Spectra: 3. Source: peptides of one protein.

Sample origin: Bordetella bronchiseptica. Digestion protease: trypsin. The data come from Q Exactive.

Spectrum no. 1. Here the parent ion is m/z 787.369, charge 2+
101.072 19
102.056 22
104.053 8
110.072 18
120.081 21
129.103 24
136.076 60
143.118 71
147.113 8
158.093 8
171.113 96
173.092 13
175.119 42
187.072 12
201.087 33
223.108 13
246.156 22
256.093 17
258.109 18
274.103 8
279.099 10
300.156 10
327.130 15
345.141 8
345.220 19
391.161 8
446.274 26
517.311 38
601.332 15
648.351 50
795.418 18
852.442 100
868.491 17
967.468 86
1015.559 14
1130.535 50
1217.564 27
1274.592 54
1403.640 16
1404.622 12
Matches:
#1 VAEGSYDGFMATVAR (confident)
Assignments:
101.072 19 unassigned
102.056 22 immonium E
104.053 8 immonium M
110.072 18 unassigned
120.081 21 immonium F
129.103 24 unassigned
136.076 60 immonium Y
143.118 71 a2
147.113 8 unassigned
158.093 8 y1-NH3
171.113 96 b2
173.092 13 int(AT)
175.119 42 y1
187.072 12 int(EG)
201.087 33 int(AE)
223.108 13 unassigned
246.156 22 y2
256.093 17 int(EGS-H2O)
258.109 18 int(AEG)
274.103 8 int(EGS)
279.099 10 int(YD)
300.156 10 b3
327.130 15 unassigned
345.141 8 int(AEGS)
345.220 19 unassigned
391.161 8 unassigned
446.274 26 y4
517.311 38 y5
601.332 15 unassigned
648.351 50 y6
795.418 18 y7
852.442 100 y8
868.491 17 unassigned
967.468 86 y9
1015.559 14 unassigned
1130.535 50 y10
1217.564 27 y11
1274.592 54 y12
1403.640 16 y13
1404.622 12 unassigned

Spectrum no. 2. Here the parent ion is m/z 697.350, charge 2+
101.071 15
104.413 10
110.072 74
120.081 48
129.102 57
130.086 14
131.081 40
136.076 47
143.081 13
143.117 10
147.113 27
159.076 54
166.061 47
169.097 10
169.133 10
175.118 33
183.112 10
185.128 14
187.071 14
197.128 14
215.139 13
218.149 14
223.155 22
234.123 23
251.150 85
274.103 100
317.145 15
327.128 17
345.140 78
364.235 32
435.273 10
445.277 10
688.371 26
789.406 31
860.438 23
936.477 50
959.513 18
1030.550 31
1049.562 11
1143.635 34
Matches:
#1 SADAIFTGGENLAK (confident)
Assignments:
101.071 15 unassigned
104.413 10 unassigned
110.072 74 unassigned
120.081 48 immonium F
129.102 57 y1-H2O
130.086 14 y1-NH3
131.081 40 a2
136.076 47 unassigned
143.081 13 unassigned
143.117 10 unassigned
147.113 27 y1
159.076 54 b2
166.061 47 unassigned
169.097 10 unassigned
169.133 10 unassigned
175.118 33 unassigned
183.112 10 unassigned
185.128 14 int(AI)
187.071 14 int(AD)
197.128 14 unassigned
215.139 13 unassigned
218.149 14 y2
223.155 22 unassigned
234.123 23 unassigned
251.150 85 unassigned
274.103 100 b3
317.145 15 a4
327.128 17 b4-H2O
345.140 78 b4
364.235 32 unassigned
435.273 10 unassigned
445.277 10 y4
688.371 26 unassigned
789.406 31 y8
860.438 23 unassigned
936.477 50 y9
959.513 18 unassigned
1030.550 31 unassigned
1049.562 11 y10
1143.635 34 unassigned
Likely also present: IHLAVGDTVLAER [z=2] - y1 175.118, b2 251.150, b3 364.235, b4 435.273, y9 959.513, y10 1030.550, y11 1143.635

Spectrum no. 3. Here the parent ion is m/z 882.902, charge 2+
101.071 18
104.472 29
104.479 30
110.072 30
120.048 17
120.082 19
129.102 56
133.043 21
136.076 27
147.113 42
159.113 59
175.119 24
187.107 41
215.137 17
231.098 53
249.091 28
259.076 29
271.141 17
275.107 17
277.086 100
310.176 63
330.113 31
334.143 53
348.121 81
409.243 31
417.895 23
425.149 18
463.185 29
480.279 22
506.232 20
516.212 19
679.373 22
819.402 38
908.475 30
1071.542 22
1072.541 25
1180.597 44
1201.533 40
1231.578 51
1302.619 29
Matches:
#1 SVM[Oxidation]EAC[Carbamidomethyl]YTQAQAVYK (confident)
Assignments:
101.071 18 immonium Q
104.472 29 unassigned
104.479 30 unassigned
110.072 30 unassigned
120.048 17 unassigned
120.082 19 unassigned
129.102 56 y1-H2O
133.043 21 immonium C(cam)
136.076 27 immonium Y
147.113 42 y1
159.113 59 a2
175.119 24 unassigned
187.107 41 b2
215.137 17 unassigned
231.098 53 unassigned
249.091 28 unassigned
259.076 29 unassigned
271.141 17 int(AQA)
275.107 17 unassigned
277.086 100 unassigned
310.176 63 y2
330.113 31 int(M[Oxidation]EA-H2O)
334.143 53 b3
348.121 81 int(M[Oxidation]EA)
409.243 31 y3
417.895 23 unassigned
425.149 18 int(C[Carbamidomethyl]YT)
463.185 29 b4
480.279 22 y4
506.232 20 unassigned
516.212 19 b5-H2O
679.373 22 y6
819.402 38 unassigned
908.475 30 y8
1071.542 22 y9
1072.541 25 y9 isotope
1180.597 44 unassigned
1201.533 40 unassigned
1231.578 51 y10
1302.619 29 y11

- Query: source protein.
  ABC transporter, substrate-binding protein, family 7 (L490_1942, A0ABR4RFF2).

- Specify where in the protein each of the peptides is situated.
  SADAIFTGGENLAK (44-57), SVMEACYTQAQAVYK (305-319), VAEGSYDGFMATVAR (348-362).

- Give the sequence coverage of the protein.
  44 of 364 residues covered (12%).